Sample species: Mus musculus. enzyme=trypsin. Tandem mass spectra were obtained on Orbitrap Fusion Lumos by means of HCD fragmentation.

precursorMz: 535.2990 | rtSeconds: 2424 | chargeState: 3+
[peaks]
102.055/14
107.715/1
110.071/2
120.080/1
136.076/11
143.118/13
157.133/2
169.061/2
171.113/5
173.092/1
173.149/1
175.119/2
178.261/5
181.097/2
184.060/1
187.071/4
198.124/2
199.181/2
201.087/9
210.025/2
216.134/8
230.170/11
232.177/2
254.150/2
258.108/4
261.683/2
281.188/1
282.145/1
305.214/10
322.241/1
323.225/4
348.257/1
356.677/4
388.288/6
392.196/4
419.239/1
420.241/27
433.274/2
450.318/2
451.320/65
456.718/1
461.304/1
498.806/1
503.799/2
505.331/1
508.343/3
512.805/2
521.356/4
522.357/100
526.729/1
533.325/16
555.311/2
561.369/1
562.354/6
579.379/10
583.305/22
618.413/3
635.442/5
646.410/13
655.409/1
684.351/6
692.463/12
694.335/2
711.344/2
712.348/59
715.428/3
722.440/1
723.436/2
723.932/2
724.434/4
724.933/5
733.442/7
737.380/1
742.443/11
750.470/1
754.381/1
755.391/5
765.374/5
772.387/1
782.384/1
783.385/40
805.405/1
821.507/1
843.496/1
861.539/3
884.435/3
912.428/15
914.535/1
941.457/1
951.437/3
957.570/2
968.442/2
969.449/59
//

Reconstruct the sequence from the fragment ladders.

The precursor m/z of 535.2990 at charge 3+ translates to a neutral mass of 1602.875 Da.

y series, reading in from the C-terminus, initial value water plus a proton (19.018):
y1 451.320: +432.302 = K(+304.21)
y2 522.357: +71.037 = A
y3 635.442: +113.085 = L/I
y4 692.463: +57.021 = G
y5 821.507: +129.044 = E
What remains between the final y ion and the whole peptide (MH+)? 782.38 = a gap of unknown composition

The b ions, taken from the N-terminus, build up from a proton (1.007):
b1 420.241: +419.234 = D with the terminal +304.21
b2 583.305: +163.064 = Y
b3 712.348: +129.043 = E
b4 783.385: +71.037 = A
b5 912.428: +129.043 = E
b6 969.449: +57.021 = G
What remains between the final b ion and the whole peptide (MH+, less water)? 616.42 = a gap of unknown composition

The peptide that matches is [+304.2071]-DYEAEGIAK[+304.2071], with a calculated mass of 1602.875 Da. The ladders do not distinguish L from I.

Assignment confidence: confident
Assignments:
522.36,y2
451.32,y1
969.45,b6
712.35,b3
783.39,b4
420.24,b1
583.31,b2
912.43,b5
102.06,immonium E
143.12,internal GI-CO
692.46,y4
136.08,immonium Y
305.21,cleaved tag
201.09,internal EA
684.35,a3
755.39,a4
765.37,b4-H2O
171.11,internal GI
635.44,y3
187.07,internal EG
258.11,internal AEG
618.41,y3-NH3
884.44,a5
951.44,b6-H2O
555.31,a2
694.34,b3-H2O
261.68,y2++
169.06,internal EG-H2O
821.51,y5
173.09,internal EA-CO
505.33,y2-NH3
941.46,a6